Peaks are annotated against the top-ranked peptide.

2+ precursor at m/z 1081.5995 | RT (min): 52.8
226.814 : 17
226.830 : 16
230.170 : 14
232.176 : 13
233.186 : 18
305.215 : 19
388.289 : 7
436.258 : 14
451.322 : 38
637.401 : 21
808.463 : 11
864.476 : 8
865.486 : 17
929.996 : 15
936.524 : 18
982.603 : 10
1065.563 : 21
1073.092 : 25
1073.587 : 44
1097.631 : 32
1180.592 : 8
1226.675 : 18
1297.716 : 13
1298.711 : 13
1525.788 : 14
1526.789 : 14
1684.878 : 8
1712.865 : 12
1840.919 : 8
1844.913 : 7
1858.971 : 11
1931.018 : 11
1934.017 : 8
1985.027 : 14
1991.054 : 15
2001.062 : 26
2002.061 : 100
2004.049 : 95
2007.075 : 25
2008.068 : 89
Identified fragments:
mz,ion
451.322,y1
637.401,y2
808.463,y4
865.486,y5
936.524,y6
1065.563,y7
1180.592,y8
436.258,b1
982.603,b3
1097.631,b4
1226.675,b5
1297.716,b6
1525.788,b9
1073.092,prec-NH3++
305.215,whole tag
1073.587,prec-NH3++ isotope
1298.711,b6 isotope
1526.789,b9 isotope
Possible sequences: {"[+304.2071]-MNK[+304.2071]DEAGGNWK[+304.2071]": "very strong"}
Molecular formula: C76[13C]21H155N19[15N]6O27S | Calculated mass: 2161.1772 Da | Error: +3.4 ppm | Intensity explained: 39% | Observed mass: 2161.184 Da | Residues whose order the peaks leave open: N2-K3, G8-N9

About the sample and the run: Protein cleavage by trypsin. For these measurements the instrument was Orbitrap Fusion Lumos.